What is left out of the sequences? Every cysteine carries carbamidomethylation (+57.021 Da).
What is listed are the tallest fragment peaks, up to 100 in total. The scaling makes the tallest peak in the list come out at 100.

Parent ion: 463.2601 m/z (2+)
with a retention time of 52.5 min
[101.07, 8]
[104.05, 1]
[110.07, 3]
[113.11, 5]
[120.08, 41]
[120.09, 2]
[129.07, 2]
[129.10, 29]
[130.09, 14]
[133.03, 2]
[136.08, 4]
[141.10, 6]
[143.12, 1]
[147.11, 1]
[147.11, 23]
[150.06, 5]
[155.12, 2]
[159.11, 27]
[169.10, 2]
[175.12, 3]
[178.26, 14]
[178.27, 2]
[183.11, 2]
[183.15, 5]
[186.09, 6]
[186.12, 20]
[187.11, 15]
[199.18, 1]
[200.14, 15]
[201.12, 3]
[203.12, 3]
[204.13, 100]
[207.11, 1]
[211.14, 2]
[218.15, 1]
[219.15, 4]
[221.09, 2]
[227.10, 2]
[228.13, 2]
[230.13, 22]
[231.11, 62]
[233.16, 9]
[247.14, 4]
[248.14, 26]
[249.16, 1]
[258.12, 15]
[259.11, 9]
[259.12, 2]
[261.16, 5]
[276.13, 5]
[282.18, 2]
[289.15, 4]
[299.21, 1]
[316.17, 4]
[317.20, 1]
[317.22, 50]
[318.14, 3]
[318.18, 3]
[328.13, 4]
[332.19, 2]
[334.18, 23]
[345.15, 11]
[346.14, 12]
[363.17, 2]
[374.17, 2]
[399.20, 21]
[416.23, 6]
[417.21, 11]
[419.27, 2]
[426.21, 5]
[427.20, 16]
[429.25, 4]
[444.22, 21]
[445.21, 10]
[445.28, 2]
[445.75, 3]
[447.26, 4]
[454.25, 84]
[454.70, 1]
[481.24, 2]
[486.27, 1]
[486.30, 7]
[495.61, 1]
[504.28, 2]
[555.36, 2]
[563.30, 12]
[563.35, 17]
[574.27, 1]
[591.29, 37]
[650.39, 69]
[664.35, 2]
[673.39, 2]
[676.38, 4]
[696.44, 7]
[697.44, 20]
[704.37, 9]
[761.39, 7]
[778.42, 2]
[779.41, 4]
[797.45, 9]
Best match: QFSVFLGK (0.99)
Modified residues: none; Formula: C45H68N10O11; Calculated mass: 924.5069 Da; Precursor mass error: -1.4 ppm; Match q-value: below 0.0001; Order not shown by the fragments: V4-F5
Assigned peaks:
147.11 y(1)
204.13 y(2)
317.22 y(3)
563.35 y(5)
282.18 y(5)^2
650.39 y(6)
797.45 y(7)
276.13 b(2)
363.17 b(3)
779.41 b(7)
129.10 y(1)-H2O
130.09 y(1)-NH3
186.12 y(2)-H2O
187.11 y(2)-NH3
299.21 y(3)-H2O
447.26 y(4)-NH3
258.12 b(2)-H2O
259.11 b(2)-NH3
345.15 b(3)-H2O
346.14 b(3)-NH3
444.22 b(4)-H2O
445.21 b(4)-NH3
591.29 b(5)-H2O
704.37 b(6)-H2O
761.39 b(7)-H2O
101.07 a(1)
248.14 a(2)
454.25 prec-H2O^2
219.15 int VF-CO
233.16 int FL-CO
247.14 int VF
261.16 int FL
316.17 int FSV-H2O
318.18 int FLG
334.18 int FSV
481.24 int FSVF
120.08 Imm-F

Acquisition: Putamen and entorhinal cortex patches lysed in RIPA; 5 µg protein short SDS-PAGE, in-gel trypsin digestion, peptide extraction; label-free LC-MS/MS on Orbitrap Fusion Lumos. Conditions of this sample: organism: Papio (baboon). The digest was prepared with trypsin. The instrument was Orbitrap Fusion Lumos, and the fragmentation method was HCD.